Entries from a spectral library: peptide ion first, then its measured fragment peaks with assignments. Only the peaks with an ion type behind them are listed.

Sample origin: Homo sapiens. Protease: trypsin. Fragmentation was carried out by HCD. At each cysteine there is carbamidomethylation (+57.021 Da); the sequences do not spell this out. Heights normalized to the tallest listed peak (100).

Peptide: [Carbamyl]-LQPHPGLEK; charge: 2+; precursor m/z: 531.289
915.464 (int. 3) "b8"
888.458 (int. 5) "y8-NH3"
887.466 (int. 2) "y8-H2O"
777.424 (int. 100) "y7"
759.409 (int. 4) "y7-H2O"
680.370 (int. 6) "y6"
631.321 (int. 6) "int(PHPGLE)"
543.313 (int. 60) "y5"
525.303 (int. 3) "y5-H2O"
522.778 (int. 15) "prec-NH3++"
519.271 (int. 3) "b4"
453.244 (int. 3) "y8++"
444.735 (int. 23) "y8-NH3++"
444.240 (int. 15) "y8-H2O++"
397.209 (int. 4) "int(PGLE)"
389.216 (int. 30) "y7++"
340.689 (int. 4) "y6++"
285.155 (int. 15) "b2"
276.156 (int. 4) "y2"
268.129 (int. 5) "b2-NH3"
258.145 (int. 3) "y2-H2O"
257.160 (int. 6) "a2"
235.119 (int. 13) "int(PH)"
226.118 (int. 5) "int(QP)"
207.124 (int. 5) "int(PH-CO)"
157.097 (int. 38) "b1"
147.113 (int. 22) "y1"
130.086 (int. 8) "y1-NH3"
129.102 (int. 46) "a1"
110.071 (int. 6) "H immonium"
102.055 (int. 4) "E immonium"
101.071 (int. 62) "Q immonium"
86.097 (int. 46) "L/I immonium"
84.081 (int. 9) "K-NH3 immonium"
84.045 (int. 13) "E-H2O immonium"
Est. probability: 0.99